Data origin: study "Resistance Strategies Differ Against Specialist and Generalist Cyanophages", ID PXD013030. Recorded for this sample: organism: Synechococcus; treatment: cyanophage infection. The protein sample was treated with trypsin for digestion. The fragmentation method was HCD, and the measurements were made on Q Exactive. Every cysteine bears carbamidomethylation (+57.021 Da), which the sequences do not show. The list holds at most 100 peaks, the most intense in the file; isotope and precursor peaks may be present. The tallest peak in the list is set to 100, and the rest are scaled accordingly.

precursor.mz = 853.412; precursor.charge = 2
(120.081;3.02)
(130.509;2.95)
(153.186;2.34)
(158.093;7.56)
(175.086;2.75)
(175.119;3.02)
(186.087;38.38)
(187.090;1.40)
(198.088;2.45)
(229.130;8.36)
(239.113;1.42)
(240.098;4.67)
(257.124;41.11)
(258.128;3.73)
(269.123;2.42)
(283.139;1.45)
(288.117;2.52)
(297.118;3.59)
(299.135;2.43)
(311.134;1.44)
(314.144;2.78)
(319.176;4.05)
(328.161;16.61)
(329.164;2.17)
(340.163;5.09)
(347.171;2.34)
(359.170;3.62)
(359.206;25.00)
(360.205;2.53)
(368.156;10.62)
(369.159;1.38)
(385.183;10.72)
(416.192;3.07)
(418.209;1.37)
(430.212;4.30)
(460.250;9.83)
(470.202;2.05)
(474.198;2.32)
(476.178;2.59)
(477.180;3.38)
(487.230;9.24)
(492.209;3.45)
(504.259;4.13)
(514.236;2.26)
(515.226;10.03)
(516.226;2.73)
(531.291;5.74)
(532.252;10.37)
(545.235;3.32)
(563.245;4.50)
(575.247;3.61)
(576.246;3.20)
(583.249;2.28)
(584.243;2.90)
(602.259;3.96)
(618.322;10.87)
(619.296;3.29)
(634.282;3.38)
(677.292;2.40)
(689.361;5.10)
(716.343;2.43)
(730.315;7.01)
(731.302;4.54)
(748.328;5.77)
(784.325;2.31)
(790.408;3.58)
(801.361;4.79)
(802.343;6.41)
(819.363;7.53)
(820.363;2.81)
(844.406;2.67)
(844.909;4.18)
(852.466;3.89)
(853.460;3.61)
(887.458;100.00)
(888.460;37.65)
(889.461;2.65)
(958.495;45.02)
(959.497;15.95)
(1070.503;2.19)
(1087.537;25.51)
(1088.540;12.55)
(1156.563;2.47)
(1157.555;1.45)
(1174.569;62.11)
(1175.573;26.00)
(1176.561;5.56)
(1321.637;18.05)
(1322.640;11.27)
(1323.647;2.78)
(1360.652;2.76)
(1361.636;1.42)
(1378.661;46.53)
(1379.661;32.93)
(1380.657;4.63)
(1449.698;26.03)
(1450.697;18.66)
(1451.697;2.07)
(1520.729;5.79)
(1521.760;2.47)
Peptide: NAAAGFSEAPTASATPSR, probability 0.99
Formula: C71H112N22O27
Intensity explained: 86%
Measured neutral mass: 1704.809 Da
Peak identities: y1 (175.119) | y3 (359.206) | y4 (460.250) | y5 (531.291) | y6 (618.322) | y7 (689.361) | y8 (790.408) | y9 (887.458) | y10 (958.495) | y11 (1087.537) | y12 (1174.569) | y13 (1321.637) | y14 (1378.661) | y15 (1449.698) | y16 (1520.729) | b2 (186.087) | b3 (257.124) | b4 (328.161) | b5 (385.183) | b6 (532.252) | b8 (748.328) | b9 (819.363) | y12-H2O (1156.563) | y14-H2O (1360.652) | y14-NH3 (1361.636) | y15-H2O++ (716.343) | b3-H2O (239.113) | b3-NH3 (240.098) | b4-NH3 (311.134) | b5-NH3 (368.156) | b6-H2O (514.236) | b6-NH3 (515.226) | b7-NH3 (602.259) | b8-H2O (730.315) | b8-NH3 (731.302) | b9-NH3 (802.343) | a2 (158.093) | a3 (229.130) | a6 (504.259) | parent-H2O++ (844.406) | int SEA (288.117) | int AAGF (347.171) | immonium F (120.081) | b2 iso1 (187.090) | b3 iso1 (258.128) | b4 iso1 (329.164) | b5-NH3 iso1 (369.159) | b6-NH3 iso1 (516.226) | b9 iso1 (820.363) | parent-H2O++ iso1 (844.909) | y9 iso1 (888.460) | y9 iso2 (889.461) | y10 iso1 (959.497) | y11 iso1 (1088.540) | y12 iso1 (1175.573) | y13 iso1 (1322.640) | y13 iso2 (1323.647) | y14 iso1 (1379.661) | y14 iso2 (1380.657) | y15 iso1 (1450.697) | y15 iso2 (1451.697)